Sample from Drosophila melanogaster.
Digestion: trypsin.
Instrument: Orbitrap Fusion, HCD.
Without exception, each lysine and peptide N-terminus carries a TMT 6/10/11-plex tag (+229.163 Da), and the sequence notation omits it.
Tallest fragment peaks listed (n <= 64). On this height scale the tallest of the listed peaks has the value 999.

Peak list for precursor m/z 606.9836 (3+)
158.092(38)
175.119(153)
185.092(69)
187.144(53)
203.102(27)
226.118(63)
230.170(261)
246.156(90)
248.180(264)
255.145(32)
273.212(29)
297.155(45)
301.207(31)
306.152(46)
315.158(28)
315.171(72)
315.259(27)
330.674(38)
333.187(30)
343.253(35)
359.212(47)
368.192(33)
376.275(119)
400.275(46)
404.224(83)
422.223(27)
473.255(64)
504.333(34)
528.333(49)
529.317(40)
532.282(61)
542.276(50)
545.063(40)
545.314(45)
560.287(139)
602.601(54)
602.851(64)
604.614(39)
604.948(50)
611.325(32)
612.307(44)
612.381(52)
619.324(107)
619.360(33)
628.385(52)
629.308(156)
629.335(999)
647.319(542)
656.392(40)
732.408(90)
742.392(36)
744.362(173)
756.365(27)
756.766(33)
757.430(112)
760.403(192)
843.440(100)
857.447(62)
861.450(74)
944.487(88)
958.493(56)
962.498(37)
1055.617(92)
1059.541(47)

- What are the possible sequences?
  ENSSITTIDPQAASR
Conf.: 0.99

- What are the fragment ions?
  175.12 y1
333.19 y3
404.22 y4
532.28 y5
629.34 y6
315.17 y6^2
744.36 y7
857.45 y8
958.49 y9
1059.54 y10
359.21 b1
473.26 b2
560.29 b3
647.32 b4
760.40 b5
861.45 b6
962.50 b7
158.09 y1-17
611.33 y6-18
612.31 y6-17
542.28 b3-18
629.31 b4-18
742.39 b5-18
843.44 b6-18
944.49 b7-18
619.32 a4
732.41 a5
185.09 internal-TT-18
203.10 internal-TT
226.12 internal-PQ
297.16 internal-PQA
368.19 internal-PQAA
230.17 whole tag

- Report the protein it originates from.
  SD17431p (CG15609-RE, D0IQI2), residues 185 to 199; the same sequence is also encoded elsewhere (other genes: 1).